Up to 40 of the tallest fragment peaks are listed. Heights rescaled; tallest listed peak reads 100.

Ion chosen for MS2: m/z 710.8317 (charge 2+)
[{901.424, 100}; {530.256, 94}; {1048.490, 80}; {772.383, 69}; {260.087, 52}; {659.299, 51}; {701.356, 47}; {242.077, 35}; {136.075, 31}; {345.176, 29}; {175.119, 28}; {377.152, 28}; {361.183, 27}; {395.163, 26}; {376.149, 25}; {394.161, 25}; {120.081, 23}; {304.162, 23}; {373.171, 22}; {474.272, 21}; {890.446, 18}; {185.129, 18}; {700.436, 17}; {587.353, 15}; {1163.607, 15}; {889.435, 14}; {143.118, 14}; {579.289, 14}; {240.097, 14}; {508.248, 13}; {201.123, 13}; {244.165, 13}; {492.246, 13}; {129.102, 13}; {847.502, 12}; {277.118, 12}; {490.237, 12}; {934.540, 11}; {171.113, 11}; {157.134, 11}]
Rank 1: GSDLFELEPEER, probability 0.99
Modified residues: none | Chemical formula: C61H93N15O24 | Error: -2.1 ppm | Share of listed intensity explained: 56% | Cleavages seen: 8 of 11 | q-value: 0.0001 | Neutral mass: 1419.649 Da | Residues whose order the peaks leave open: G1-D3, P9-E10
Ion assignments: [(901.424, "y7+"), (530.256, "y4+"), (1048.490, "y8+"), (772.383, "y6+"), (260.087, "b3+"), (659.299, "y5+"), (242.077, "b3-H2O+"), (345.176, "a4+"), (175.119, "y1+"), (120.081, "immonium F"), (304.162, "y2+"), (373.171, "b4+"), (277.118, "internal FE")]

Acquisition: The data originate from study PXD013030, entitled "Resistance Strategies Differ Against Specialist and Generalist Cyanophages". Sample conditions: organism: Synechococcus; treatment: cyanophage infection. Proteins were digested with trypsin. Run on Q Exactive, fragmented with HCD.